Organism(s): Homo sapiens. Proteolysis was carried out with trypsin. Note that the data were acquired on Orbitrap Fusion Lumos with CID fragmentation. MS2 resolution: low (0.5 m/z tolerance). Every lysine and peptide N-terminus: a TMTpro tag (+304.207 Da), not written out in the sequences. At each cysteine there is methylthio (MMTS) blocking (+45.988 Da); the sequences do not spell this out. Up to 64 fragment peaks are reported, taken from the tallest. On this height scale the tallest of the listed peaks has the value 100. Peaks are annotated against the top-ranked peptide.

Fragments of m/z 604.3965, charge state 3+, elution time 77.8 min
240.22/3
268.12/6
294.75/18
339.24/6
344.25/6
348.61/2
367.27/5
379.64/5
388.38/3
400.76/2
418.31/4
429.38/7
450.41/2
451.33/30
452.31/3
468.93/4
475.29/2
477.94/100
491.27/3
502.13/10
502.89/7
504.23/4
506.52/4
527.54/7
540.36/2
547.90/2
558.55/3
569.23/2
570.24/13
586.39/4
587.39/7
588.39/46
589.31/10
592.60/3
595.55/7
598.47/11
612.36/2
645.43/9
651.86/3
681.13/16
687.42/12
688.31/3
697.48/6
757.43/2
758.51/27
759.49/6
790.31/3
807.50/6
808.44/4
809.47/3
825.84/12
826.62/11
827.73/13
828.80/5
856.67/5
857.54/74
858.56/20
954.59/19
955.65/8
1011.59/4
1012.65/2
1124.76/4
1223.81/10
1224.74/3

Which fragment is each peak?
451.33: y1 | 687.42: y3 | 344.25: y3++ | 527.54: y7++ | 697.48: y11++ | 418.31: b1 | 475.29: b2 | 645.43: b4 | 758.51: b5 | 1011.59: b8 | 506.52: b8++ | 1124.76: b9 | 681.13: b11++ | 294.75: y2++ or b3++ | 477.94: y6++ or b7++ | 588.39: y2 or b3 | 857.54: y5 or b6 | 954.59: y6 or b7 | 1223.81: y9 or b10 | 598.47: precursor-H2O+++ | 452.31: y1 isotope | 688.31: y3 isotope | 759.49: b5 isotope | 1012.65: b8 isotope

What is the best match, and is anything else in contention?
- LGIGIVPGLVHK (0.99)

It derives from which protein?
Histone-lysine N-methyltransferase ASH1L (ASH1L, Q9NR48), residues 342 to 353.

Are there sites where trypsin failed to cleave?
It has none.